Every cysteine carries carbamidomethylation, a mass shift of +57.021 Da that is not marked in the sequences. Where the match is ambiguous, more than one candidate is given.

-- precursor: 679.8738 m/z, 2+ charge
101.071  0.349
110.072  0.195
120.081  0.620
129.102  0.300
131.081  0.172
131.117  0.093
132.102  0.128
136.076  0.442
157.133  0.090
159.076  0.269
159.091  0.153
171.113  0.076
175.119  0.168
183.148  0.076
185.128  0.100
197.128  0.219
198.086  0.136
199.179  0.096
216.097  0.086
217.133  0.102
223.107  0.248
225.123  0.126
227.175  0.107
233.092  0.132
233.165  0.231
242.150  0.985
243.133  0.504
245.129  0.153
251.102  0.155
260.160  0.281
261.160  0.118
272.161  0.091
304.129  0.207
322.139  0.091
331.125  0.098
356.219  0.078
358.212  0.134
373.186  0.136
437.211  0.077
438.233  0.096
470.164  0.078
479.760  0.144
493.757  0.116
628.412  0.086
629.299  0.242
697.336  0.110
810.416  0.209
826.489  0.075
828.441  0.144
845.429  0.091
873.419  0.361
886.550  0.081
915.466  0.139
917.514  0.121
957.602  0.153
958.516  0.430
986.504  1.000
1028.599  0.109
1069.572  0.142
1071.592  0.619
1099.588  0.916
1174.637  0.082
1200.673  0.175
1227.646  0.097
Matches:
  ASGDAARPFLLQL - 0.99
PTMs: none
Chemical formula: C61H99N17O18
Matched intensity: 62%
Protein: Electrogenic aspartate/glutamate antiporter SLC25A13, mitochondrial (Slc25a13, Q9QXX4)
Position in protein: 314-326
Precursor neutral mass: 1357.733 Da
Residues whose order the peaks leave open: A1-S2, P8-F9
Labelled peaks:
101.071  0.349 "imm Q"
110.072  0.195 "?"
120.081  0.620 "imm F"
129.102  0.300 "?"
131.081  0.172 "a2"
131.117  0.093 "?"
132.102  0.128 "y1"
136.076  0.442 "?"
157.133  0.090 "?"
159.076  0.269 "b2"
159.091  0.153 "?"
171.113  0.076 "?"
175.119  0.168 "?"
183.148  0.076 "?"
185.128  0.100 "?"
197.128  0.219 "?"
198.086  0.136 "b3-18"
199.179  0.096 "internal-LL-28"
216.097  0.086 "b3"
217.133  0.102 "internal-PF-28"
223.107  0.248 "?"
225.123  0.126 "?"
227.175  0.107 "internal-LL"
233.092  0.132 "?"
233.165  0.231 "internal-FL-28"
242.150  0.985 "y2-18"
243.133  0.504 "y2-17"
245.129  0.153 "internal-PF"
251.102  0.155 "?"
260.160  0.281 "y2"
261.160  0.118 "internal-FL"
272.161  0.091 "?"
304.129  0.207 "?"
322.139  0.091 "?"
331.125  0.098 "b4"
356.219  0.078 "y3-17"
358.212  0.134 "internal-PFL"
373.186  0.136 "?"
437.211  0.077 "b9(2+)"
438.233  0.096 "?"
470.164  0.078 "?"
479.760  0.144 "?"
493.757  0.116 "b10(2+)"
628.412  0.086 "?"
629.299  0.242 "b7"
697.336  0.110 "?"
810.416  0.209 "?"
826.489  0.075 "?"
828.441  0.144 "?"
845.429  0.091 "a9"
873.419  0.361 "b9"
886.550  0.081 "y7"
915.466  0.139 "?"
917.514  0.121 "?"
957.602  0.153 "?"
958.516  0.430 "?"
986.504  1.000 "b10"
1028.599  0.109 "?"
1069.572  0.142 "?"
1071.592  0.619 "a11"
1099.588  0.916 "b11"
1174.637  0.082 "?"
1200.673  0.175 "y11"
1227.646  0.097 "b12"

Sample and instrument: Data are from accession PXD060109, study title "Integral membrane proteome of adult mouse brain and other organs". Species: Mus musculus. Protein digestion was performed with trypsin.